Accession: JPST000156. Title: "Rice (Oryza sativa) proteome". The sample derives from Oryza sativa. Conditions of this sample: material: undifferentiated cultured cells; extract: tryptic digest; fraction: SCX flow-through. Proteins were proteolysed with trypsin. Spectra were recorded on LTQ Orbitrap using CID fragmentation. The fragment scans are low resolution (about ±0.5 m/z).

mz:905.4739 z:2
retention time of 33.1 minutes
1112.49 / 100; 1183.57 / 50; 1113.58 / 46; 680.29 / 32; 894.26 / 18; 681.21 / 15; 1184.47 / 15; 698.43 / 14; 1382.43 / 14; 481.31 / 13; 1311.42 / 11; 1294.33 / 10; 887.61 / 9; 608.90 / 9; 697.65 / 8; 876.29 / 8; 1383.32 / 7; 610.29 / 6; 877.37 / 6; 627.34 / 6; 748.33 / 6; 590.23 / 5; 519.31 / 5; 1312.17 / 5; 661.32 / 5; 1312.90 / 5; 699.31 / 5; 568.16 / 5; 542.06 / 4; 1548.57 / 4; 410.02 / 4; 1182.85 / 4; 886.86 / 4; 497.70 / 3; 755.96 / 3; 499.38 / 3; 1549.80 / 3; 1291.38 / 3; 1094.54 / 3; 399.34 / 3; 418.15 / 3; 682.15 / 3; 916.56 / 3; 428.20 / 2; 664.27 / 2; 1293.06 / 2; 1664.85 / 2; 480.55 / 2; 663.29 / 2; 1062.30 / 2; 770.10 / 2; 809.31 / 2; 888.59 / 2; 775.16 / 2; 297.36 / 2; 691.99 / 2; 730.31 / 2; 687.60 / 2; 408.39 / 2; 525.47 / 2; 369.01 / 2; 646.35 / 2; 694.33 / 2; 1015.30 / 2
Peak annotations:
418.15: y4
519.31: y5
590.23: y6
661.32: y7
748.33: y8
916.56: y10
1112.49: y12
1183.57: y13
1311.42: y14
1382.43: y15
755.96: y16²⁺
428.20: b4
627.34: b6
698.43: b7
894.26: b9
1548.57: b17
730.31: y8-H2O
1094.54: y12-H2O
481.31: b5-H2O
610.29: b6-NH3
680.29: b7-H2O
876.29: b9-H2O
699.31: b7 isotope
1113.58: y12 isotope
1184.47: y13 isotope
1383.32: y15 isotope
Possible sequences:
1. EGLQAQAPVPASAATGVDK | near certain
Mods: none | Molecular formula: C77H128N22O28 | Monoisotopic mass: 1808.9268 Da | Intensity explained: 73% | Protein's organism: Oryza sativa | Precursor neutral mass: 1808.933 Da